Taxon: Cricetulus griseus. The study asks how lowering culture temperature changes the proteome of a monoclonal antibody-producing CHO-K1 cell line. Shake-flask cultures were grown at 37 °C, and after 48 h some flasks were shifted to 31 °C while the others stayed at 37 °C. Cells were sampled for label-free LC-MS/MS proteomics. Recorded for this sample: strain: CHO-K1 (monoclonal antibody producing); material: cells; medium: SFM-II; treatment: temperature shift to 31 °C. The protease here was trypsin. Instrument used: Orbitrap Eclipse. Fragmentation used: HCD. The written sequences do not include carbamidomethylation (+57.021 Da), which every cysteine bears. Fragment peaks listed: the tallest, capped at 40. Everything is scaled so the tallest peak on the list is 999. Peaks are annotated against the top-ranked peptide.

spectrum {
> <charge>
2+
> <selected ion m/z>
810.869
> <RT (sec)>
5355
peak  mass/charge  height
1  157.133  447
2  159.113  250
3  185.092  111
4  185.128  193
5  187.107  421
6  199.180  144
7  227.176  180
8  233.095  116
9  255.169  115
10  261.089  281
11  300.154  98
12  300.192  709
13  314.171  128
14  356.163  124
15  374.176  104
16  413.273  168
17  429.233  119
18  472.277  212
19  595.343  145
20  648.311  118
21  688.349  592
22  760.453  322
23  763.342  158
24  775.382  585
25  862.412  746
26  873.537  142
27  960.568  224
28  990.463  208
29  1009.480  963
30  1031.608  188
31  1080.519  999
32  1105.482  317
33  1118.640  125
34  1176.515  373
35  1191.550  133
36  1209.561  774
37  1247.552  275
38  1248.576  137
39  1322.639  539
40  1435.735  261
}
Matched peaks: 1176.515 is y10, 1105.482 is y9, 261.089 is b2, 1247.552 is y11, 990.463 is y8, 763.342 is y6, 356.163 is b3-18, 648.311 is y5, 233.095 is a2, 374.176 is b3
Peptide: EMLAADNLDIDNMR (confident)
Modifications: none; Chemical formula: C65H109N19O25S2; Monoisotopic mass: 1619.7283 Da; Cleavages seen: 7 of 13; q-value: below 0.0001; Measured neutral mass: 1619.723 Da